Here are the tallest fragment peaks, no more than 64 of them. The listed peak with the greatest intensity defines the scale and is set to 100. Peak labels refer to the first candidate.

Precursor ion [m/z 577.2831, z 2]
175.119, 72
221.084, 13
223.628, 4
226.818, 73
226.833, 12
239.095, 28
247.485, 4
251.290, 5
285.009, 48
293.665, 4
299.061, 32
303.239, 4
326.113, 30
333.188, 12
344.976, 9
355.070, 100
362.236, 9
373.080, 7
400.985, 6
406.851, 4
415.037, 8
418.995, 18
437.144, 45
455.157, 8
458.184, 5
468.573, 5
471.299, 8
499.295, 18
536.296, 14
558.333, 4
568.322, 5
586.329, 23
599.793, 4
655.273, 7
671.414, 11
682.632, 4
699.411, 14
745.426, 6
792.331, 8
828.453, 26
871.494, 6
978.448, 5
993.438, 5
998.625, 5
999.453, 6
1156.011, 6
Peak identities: 175.12 = y1, 326.11 = y2, 455.16 = y3, 655.27 = y5, 792.33 = y6, 362.24 = b1, 499.30 = b2, 586.33 = b3, 699.41 = b4, 828.45 = b5, 437.14 = y3-18, 568.32 = b3-18, 471.30 = a2, 558.33 = a3, 671.41 = a4
Ranked matches:
- [+304.2071]-GHSIEC[+47.9847]R 90%
Modifications: a TMTpro tag on the N-terminus and trioxidation on C6
Precursor mass error: -0.1 ppm
Cleavages seen: 6 of 6
From protein: Pyruvate carboxylase (Bd3578, Q6MHG7)
Location: 333-339
Taxon: Bdellovibrio bacteriovorus
Measured neutral mass: 1152.552 Da
Order not shown by the fragments: none

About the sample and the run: Proteolytic enzyme: trypsin. These spectra were measured on Orbitrap Fusion Lumos.